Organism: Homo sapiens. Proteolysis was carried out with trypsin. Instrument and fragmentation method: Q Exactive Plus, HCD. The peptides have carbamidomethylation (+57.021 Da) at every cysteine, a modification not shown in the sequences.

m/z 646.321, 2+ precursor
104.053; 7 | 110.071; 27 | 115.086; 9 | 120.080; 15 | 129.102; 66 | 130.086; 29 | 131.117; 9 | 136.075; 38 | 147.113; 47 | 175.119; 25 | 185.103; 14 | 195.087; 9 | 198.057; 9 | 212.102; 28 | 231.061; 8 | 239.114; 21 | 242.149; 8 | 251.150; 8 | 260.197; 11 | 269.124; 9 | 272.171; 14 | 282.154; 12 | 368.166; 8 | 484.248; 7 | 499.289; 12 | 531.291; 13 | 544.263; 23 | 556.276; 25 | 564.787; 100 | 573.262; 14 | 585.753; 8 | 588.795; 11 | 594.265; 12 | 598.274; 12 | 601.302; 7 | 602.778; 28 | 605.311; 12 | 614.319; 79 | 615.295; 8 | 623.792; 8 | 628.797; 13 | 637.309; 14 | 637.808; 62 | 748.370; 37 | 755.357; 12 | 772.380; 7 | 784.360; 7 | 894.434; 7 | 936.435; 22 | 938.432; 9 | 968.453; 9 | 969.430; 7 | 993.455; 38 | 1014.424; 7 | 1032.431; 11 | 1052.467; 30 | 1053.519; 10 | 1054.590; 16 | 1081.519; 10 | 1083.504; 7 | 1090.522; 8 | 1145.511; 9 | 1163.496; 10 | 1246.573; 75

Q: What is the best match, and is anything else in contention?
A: DDSVRPNM(ox)TLK - 0.99

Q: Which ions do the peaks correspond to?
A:
m/z 104.053: imm(M)
m/z 129.102: y1-H2O
m/z 130.086: y1-NH3
m/z 147.113: y1
m/z 231.061: b2
m/z 260.197: y2
m/z 499.289: y9-CH4SO²⁺
m/z 531.291: y9²⁺
m/z 573.262: b5
m/z 614.319: precursor-CH4SO²⁺
m/z 637.309: precursor-H2O²⁺
m/z 637.808: precursor-NH3²⁺
m/z 784.360: b7
m/z 1014.424: b9-H2O
m/z 1032.431: b9
m/z 1081.519: b10-CH4SO